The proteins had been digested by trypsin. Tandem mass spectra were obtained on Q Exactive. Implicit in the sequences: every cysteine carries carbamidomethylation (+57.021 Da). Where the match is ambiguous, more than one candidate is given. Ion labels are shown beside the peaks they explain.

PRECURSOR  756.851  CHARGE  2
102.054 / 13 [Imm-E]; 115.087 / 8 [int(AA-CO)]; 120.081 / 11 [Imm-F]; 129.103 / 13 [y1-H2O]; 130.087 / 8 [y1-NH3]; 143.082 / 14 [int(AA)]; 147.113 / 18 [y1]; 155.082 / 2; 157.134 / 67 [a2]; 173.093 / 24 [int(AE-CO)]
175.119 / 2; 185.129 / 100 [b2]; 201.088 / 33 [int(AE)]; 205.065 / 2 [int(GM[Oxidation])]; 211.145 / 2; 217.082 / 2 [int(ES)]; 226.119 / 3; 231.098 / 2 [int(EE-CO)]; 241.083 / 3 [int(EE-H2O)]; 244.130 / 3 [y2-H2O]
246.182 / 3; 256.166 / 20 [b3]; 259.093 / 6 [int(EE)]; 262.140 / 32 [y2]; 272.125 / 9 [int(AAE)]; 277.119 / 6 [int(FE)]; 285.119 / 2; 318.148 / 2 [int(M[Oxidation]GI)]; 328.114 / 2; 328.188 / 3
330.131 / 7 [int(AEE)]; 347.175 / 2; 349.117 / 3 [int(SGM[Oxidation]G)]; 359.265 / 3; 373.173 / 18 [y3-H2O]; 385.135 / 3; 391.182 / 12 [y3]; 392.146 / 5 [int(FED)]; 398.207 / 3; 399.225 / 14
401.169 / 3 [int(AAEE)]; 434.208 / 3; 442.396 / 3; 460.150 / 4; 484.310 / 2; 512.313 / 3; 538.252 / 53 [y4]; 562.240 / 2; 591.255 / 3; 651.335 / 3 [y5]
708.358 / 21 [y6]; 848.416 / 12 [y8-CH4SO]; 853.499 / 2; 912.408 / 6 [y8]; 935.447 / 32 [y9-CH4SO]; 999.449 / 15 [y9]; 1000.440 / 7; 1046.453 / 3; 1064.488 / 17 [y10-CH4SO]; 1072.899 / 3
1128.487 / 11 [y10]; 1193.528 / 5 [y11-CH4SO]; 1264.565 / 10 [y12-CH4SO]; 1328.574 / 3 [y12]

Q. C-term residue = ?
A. Lysine, K.

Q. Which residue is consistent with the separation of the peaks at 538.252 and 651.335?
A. It works out to 113.083, which fits leucine or isoleucine (L/I) (residue mass 113.084).

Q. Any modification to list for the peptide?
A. Yes: oxidation on M8.

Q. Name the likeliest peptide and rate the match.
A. LAAEESGM[Oxidation]GIFEDK - high, 99%

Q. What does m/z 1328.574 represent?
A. m/z: 1328.574 | Ion: y12 | Description: the last 12 residues (AEESGMGIFEDK), charge 1+